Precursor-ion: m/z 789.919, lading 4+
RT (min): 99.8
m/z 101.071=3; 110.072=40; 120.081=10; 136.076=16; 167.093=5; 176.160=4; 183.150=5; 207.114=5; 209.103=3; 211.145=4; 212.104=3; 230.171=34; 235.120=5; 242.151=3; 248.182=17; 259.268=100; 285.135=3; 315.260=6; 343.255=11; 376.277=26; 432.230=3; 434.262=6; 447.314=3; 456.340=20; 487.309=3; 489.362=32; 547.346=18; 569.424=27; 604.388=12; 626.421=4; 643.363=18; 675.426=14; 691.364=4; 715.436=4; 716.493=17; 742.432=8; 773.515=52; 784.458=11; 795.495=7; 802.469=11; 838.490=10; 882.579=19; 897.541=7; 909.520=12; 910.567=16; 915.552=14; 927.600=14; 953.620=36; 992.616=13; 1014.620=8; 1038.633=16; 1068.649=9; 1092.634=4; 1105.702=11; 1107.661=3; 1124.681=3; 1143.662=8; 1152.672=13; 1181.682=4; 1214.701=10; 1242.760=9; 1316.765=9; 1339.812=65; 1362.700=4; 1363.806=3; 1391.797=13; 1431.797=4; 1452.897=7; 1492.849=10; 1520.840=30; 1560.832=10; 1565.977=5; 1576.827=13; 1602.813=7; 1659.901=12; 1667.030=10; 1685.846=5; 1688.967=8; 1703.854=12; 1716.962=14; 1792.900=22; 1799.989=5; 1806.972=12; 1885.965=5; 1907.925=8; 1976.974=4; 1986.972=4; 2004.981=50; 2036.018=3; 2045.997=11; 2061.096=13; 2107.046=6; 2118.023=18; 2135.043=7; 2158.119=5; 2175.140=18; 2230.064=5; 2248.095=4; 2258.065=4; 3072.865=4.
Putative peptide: [+229.1629]-ILIFGHQNPDTDTIC[+57.0215]SAIAYADLK[+229.1629], carrying a sodium ion in place of a proton (+21.982 Da) at an undetermined site
Confidence in the match: 90%
Also possible: n/a
Protein: Manganese-dependent inorganic pyrophosphatase (ppaC, P37487) | Taxon: Bacillus subtilis | Measured neutral mass: 3155.647 Da
Assigned peaks: [(101.07, "immonium Q"), (110.07, "immonium H"), (120.08, "immonium F"), (136.08, "immonium Y"), (230.17, "tag ion"), (315.26, "a1"), (343.26, "b1"), (376.28, "y1"), (456.34, "b2"), (489.36, "y2"), (569.42, "b3"), (604.39, "y3"), (675.43, "y4"), (716.49, "b4"), (773.52, "b5"), (838.49, "y5"), (882.58, "a6"), (909.52, "y6"), (910.57, "b6"), (1038.63, "b7"), (1124.68, "a8"), (1152.67, "b8"), (1602.81, "b12"), (1685.85, "b13-H2O"), (1703.85, "b13"), (1792.90, "y14"), (1907.93, "y15"), (1976.97, "b15"), (1986.97, "y16-H2O"), (2004.98, "y16"), (2046.00, "b16-H2O"), (2107.05, "a17"), (2118.02, "b17-NH3"), (2135.04, "b17"), (2230.06, "y18-NH3")]

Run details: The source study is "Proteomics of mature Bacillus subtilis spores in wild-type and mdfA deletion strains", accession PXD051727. Sample source (organism): Bacillus subtilis PY79. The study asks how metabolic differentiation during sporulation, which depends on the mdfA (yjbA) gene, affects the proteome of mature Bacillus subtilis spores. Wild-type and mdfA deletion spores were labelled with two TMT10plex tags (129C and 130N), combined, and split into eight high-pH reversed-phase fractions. Experimental condition: strain: PY79; material: mature spores; extract: high pH reversed-phase peptide fraction; fraction: 6. Proteins were proteolysed with trypsin. The spectra were recorded on Orbitrap Fusion.